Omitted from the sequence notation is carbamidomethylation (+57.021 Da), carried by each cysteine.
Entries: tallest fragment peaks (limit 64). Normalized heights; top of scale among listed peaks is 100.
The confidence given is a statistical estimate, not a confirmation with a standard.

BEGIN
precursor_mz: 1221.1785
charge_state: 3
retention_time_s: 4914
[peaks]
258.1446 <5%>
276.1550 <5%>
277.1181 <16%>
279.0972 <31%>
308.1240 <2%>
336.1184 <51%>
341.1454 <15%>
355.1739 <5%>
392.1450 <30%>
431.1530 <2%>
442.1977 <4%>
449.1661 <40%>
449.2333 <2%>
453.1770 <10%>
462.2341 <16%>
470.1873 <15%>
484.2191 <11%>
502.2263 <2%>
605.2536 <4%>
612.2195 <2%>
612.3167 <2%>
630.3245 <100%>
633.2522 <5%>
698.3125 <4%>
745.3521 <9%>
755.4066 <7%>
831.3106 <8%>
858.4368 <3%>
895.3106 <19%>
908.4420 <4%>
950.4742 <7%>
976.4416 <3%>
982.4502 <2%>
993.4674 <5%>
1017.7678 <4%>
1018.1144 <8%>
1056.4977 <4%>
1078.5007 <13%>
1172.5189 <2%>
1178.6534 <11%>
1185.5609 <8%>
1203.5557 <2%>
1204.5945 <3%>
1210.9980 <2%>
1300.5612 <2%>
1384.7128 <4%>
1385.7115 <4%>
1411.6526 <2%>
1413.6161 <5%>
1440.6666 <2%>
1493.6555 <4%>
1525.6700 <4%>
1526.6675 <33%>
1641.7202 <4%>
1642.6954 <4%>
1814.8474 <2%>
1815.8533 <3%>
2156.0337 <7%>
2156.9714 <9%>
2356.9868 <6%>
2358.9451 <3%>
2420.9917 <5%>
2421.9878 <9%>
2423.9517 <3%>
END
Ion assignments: 258.1446 -> y2-18 | 276.1550 -> y2 | 277.1181 -> b2 | 279.0972 -> internal YD | 336.1184 -> internal YDG | 341.1454 -> internal PQD | 355.1739 -> internal PAW | 392.1450 -> b3 | 431.1530 -> b4-18 | 449.1661 -> b4 | 462.2341 -> y3 | 470.1873 -> internal PQDE | 484.2191 -> internal PAWE | 612.3167 -> y5-18 | 630.3245 -> y5 | 633.2522 -> internal PQDEY | 745.3521 -> y6 | 858.4368 -> y7 | 1078.5007 -> y17^2 | 1384.7128 -> y11 | 1385.7115 -> y11 iso1
Sequences that fit:
1. [Acetyl]-AYDGYPQDEYM[Oxidation]DPEDEWDREQLLDPAWEK, probability 0.90
Mods: acetylation on the N-terminus and oxidation on M11 | Monoisotopic mass: 3660.5151 Da | Mass error: -0.4 ppm | Intensity explained: 62% | Bond coverage: 10 of 28 | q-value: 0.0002 | From protein: F-actin cross-linking protein (DPMN_090261, A0A9D4KXE1) | Position in protein: 2-30 | Protein's organism: Dreissena polymorpha

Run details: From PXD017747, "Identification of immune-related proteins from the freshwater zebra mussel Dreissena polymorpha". Species: Dreissena polymorpha. Enzymatic digestion was performed using trypsin. MS used: Q Exactive HF.